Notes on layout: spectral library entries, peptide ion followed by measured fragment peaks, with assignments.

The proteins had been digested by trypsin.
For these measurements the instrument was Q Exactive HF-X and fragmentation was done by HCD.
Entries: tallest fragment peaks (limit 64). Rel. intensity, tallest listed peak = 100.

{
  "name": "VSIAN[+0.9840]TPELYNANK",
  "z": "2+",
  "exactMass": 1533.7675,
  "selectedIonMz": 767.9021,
  "moz": [104.055,120.083,129.104,136.078,147.115,157.136,159.115,169.100,173.131,185.131,186.090,187.110,191.120,193.100,201.126,216.101,217.084,219.116,221.095,228.137,261.159,272.165,282.185,288.122,288.207,300.195,332.197,340.191,343.239,371.234,395.161,446.240,447.226,474.749,480.252,508.246,551.291,566.303,569.302,573.785,575.239,609.304,610.295,618.298,666.341,674.308,722.394,723.385,805.349,931.463,948.490,968.414,1010.532,1049.541,1050.532,1146.563,1147.553,1163.592,1164.569,1183.505,1217.589,1218.590,1235.607,1348.696],
  "ab": [9,16,13,7,10,6,12,6,15,13,5,33,14,12,18,10,6,12,10,7,13,15,78,9,15,32,10,7,9,18,8,17,21,19,7,9,6,8,9,6,11,25,14,8,5,7,13,8,7,9,100,9,8,20,17,8,8,7,57,10,7,8,50,5],
  "annotation": ["","","y1-H2O","immonium Y","y1","int(IA-CO)","a2","b2-H2O","int(SI-CO)","int(IA)","int(NA)","b2","","","int(SI)","","int(N[+0.9840]T)","","","","y2","int(SIA)","b3-H2O","int(AN[+0.9840]T)","","b3","y3","int(PEL)","a4","b4","","y4","","y8^2+","","","","","b6-H2O","y10-H2O^2+","","y5","","","y12-NH3^2+","","y6","","","y8-NH3","y8","","","y9","","y10-H2O","y10-NH3","","y10","","y11-H2O","y11-NH3","y11","y12"]
}
Probability correct: 98%

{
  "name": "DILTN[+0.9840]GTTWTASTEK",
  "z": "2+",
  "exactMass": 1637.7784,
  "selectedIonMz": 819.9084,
  "moz": [132.946,142.124,144.174,147.115,152.109,169.135,183.115,187.147,197.131,201.126,215.142,217.085,229.121,274.108,276.160,297.184,300.917,300.961,312.159,324.196,330.169,338.212,339.134,342.207,356.222,357.144,375.155,377.207,397.249,417.349,425.246,440.183,443.255,458.193,464.241,535.278,580.775,589.778,598.784,631.295,634.295,636.328,640.301,644.278,649.307,687.844,696.846,705.854,706.345,715.312,810.900,822.409,923.456,1024.509,1063.502,1081.528,1178.544,1196.557,1261.582,1279.594,1297.606,1307.600,1392.677,1410.694],
  "ab": [3,2,3,4,3,2,2,14,3,89,22,2,100,3,2,3,4,3,2,2,3,2,2,27,2,5,2,6,2,2,4,3,14,2,15,14,2,3,2,4,2,22,8,2,29,4,14,4,2,2,5,19,18,13,2,14,10,64,3,9,53,2,3,9],
  "annotation": ["","","","y1","","","","int(LT-CO)","int(LT-H2O)","a2","int(LT)","int(TN[+0.9840])","b2","int(TN[+0.9840]G)","y2","","","","int(LTN[+0.9840]-H2O)","b3-H2O","int(LTN[+0.9840])","","","b3","","","int(TN[+0.9840]GT)","y3","","","b4-H2O","","b4","","y4","y5","","y11-H2O^2+","y11^2+","","","y6","y12-H2O^2+","","y12^2+","","y13-H2O^2+","y13^2+","","","precursor-H2O^2+","y7","y8","y9","","y10","y11-H2O","y11","","y12-H2O","y12","","y13-H2O","y13"]
}
Probability correct: 99%

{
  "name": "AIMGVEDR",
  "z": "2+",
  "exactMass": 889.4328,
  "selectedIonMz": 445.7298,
  "moz": [102.056,104.055,110.073,120.083,129.104,130.089,136.078,141.067,147.115,157.136,158.094,169.135,175.121,183.114,185.131,186.090,201.126,204.136,217.139,229.121,233.168,260.200,261.164,262.143,287.216,290.150,301.191,310.119,314.157,315.211,332.167,333.184,350.210,353.667,359.033,387.204,395.739,406.753,415.239,417.255,419.192,427.243,440.218,448.220,461.146,476.292,496.247,503.293,518.262,547.263,574.780,575.286,578.279,590.334,602.360,627.289,631.281,646.329,661.373,691.365,699.412,706.328,740.373,778.343],
  "ab": [7,43,15,41,51,15,22,7,27,95,21,9,47,7,37,8,85,7,8,28,22,12,7,16,22,14,33,10,9,7,9,20,90,7,7,23,8,10,9,8,9,17,9,7,9,7,23,9,7,8,7,76,18,16,15,16,20,11,61,8,48,100,11,8],
  "annotation": ["immonium E","immonium M","","","","","","","","a2","y1-NH3","","y1","","b2","","","","","","","","","","","y2","","","","","","","","y6^2+","","","","","","","y3","","","","","","","","y4","","","y5","","","","","","","","","","y6","",""]
}
Probability correct: 99%